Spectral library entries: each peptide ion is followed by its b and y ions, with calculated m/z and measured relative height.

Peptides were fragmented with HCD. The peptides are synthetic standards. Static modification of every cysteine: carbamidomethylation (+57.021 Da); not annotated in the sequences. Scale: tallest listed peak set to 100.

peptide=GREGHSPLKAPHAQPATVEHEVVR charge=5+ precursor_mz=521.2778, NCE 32
175.119 = 14 (y1)
214.130 = 2 (b2)
269.130 = 58 (b5 2+)
274.187 = 6 (y2)
312.646 = 68 (b6 2+)
320.182 = 40 (y5 2+)
343.172 = 3 (b3)
361.172 = 7 (b7 2+)
373.256 = 27 (y3)
379.540 = 14 (y10 3+)
384.704 = 6 (y6 2+)
400.194 = 5 (b4)
417.714 = 7 (b8 2+)
423.227 = 9 (b12 3+)
446.906 = 16 (b13 3+)
481.762 = 2 (b9 2+)
484.762 = 17 (y8 2+)
489.592 = 29 (b14 3+)
491.592 = 8 (y13 3+)
502.298 = 54 (y4)
517.281 = 20 (b10 2+)
520.280 = 13 (y9 2+)
523.943 = 15 (y14 3+)
537.253 = 43 (b5)
545.622 = 10 (b16 3+)
547.622 = 6 (y15 3+)
565.807 = 3 (b11 2+)
568.807 = 100 (y10 2+)
579.304 = 10 (b17 3+)
590.320 = 23 (y16 3+)
612.327 = 4 (b18 3+)
624.285 = 41 (b6)
628.015 = 11 (y17 3+)
632.836 = 2 (y11 2+)
634.336 = 18 (b12 2+)
639.357 = 42 (y5)
655.341 = 6 (b19 3+)
660.366 = 23 (y18 3+)
668.354 = 5 (y12 2+)
669.855 = 9 (b13 2+)
689.376 = 4 (y19 3+)
733.884 = 13 (b14 2+)
736.884 = 6 (y13 2+)
768.400 = 25 (y6)
785.410 = 17 (y14 2+)
817.929 = 3 (b16 2+)
820.929 = 7 (y15 2+)
834.422 = 3 (b8)
867.468 = 11 (y7)
868.453 = 10 (b17 2+)
884.976 = 8 (y16 2+)
917.987 = 3 (b18 2+)
941.518 = 3 (y17 2+)
962.517 = 2 (b9)
968.516 = 14 (y8)
1033.554 = 1 (b10)
1033.561 = 1 (y19 2+)
1039.553 = 5 (y9)
1130.601 = 1 (y21 2+)
1130.607 = 1 (b11)
1136.606 = 19 (y10)
1264.664 = 2 (y11)
1335.702 = 2 (y12)

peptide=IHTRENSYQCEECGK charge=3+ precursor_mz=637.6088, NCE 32
147.113 = 8 (y1)
204.134 = 23 (y2)
251.150 = 46 (b2)
364.165 = 35 (y3)
391.644 = 15 (y6 2+)
419.712 = 26 (b7 2+)
493.208 = 16 (y4)
501.244 = 17 (b8 2+)
565.273 = 19 (b9 2+)
622.250 = 28 (y5)
645.288 = 16 (b10 2+)
782.281 = 77 (y6)
830.838 = 100 (y13 2+)
899.368 = 26 (y14 2+)
910.339 = 26 (y7)
1001.480 = 17 (b8)

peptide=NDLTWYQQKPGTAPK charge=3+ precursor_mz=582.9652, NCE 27
147.113 = 4 (y1)
230.077 = 52 (b2)
244.166 = 20 (y2)
285.666 = 2 (y6 2+)
315.203 = 4 (y3)
343.161 = 27 (b3)
349.713 = 3 (y7 2+)
413.743 = 1 (y8 2+)
416.250 = 1 (y4)
444.209 = 8 (b4)
473.272 = 2 (y5)
477.772 = 5 (y9 2+)
559.304 = 47 (y10 2+)
570.325 = 33 (y6)
652.343 = 56 (y11 2+)
698.420 = 9 (y7)
702.867 = 100 (y12 2+)
716.846 = 1 (b12 2+)
752.365 = 1 (b13 2+)
759.409 = 47 (y13 2+)
793.352 = 1 (b6)
800.891 = 1 (b14 2+)
816.923 = 13 (y14 2+)
826.478 = 8 (y8)
954.537 = 7 (y9)
1117.600 = 7 (y10)
1303.679 = 1 (y11)

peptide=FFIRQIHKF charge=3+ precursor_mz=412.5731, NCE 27
166.086 = 45 (y1)
294.181 = 23 (y2)
295.144 = 5 (b2)
414.746 = 11 (y6 2+)
431.240 = 10 (y3)
471.288 = 72 (y7 2+)
535.817 = 12 (b8 2+)
544.822 = 100 (y8 2+)
692.388 = 3 (b5)
805.472 = 3 (b6)

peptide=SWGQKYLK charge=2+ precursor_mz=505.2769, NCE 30
147.113 = 21 (y1)
260.197 = 7 (y2)
274.119 = 35 (b2)
331.140 = 2 (b3)
368.721 = 6 (y6 2+)
375.682 = 1 (b6 2+)
423.260 = 8 (y3)
459.199 = 2 (b4)
461.761 = 21 (y7 2+)
551.355 = 7 (y4)
587.294 = 2 (b5)
679.414 = 4 (y5)
736.435 = 100 (y6)
750.357 = 8 (b6)
863.441 = 8 (b7)
922.515 = 2 (y7)

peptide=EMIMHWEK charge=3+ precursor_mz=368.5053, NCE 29
147.113 = 43 (y1)
276.155 = 17 (y2)
300.150 = 69 (y4 2+)
365.671 = 65 (y5 2+)
422.213 = 32 (y6 2+)
462.235 = 80 (y3)
487.733 = 3 (y7 2+)
599.294 = 100 (y4)
730.334 = 66 (y5)
843.418 = 7 (y6)

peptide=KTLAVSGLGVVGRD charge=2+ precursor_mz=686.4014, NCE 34
134.045 = 10 (y1)
230.150 = 15 (b2)
290.146 = 3 (y2)
343.234 = 6 (b3)
347.167 = 10 (y3)
446.236 = 8 (y4)
513.340 = 13 (b5)
545.304 = 4 (y5)
600.372 = 3 (b6)
602.326 = 24 (y6)
619.883 = 3 (b13 2+)
715.410 = 8 (y7)
770.477 = 2 (b8)
772.431 = 31 (y8)
859.463 = 100 (y9)
958.532 = 46 (y10)
1029.569 = 43 (y11)
1142.653 = 37 (y12)
1243.700 = 25 (y13)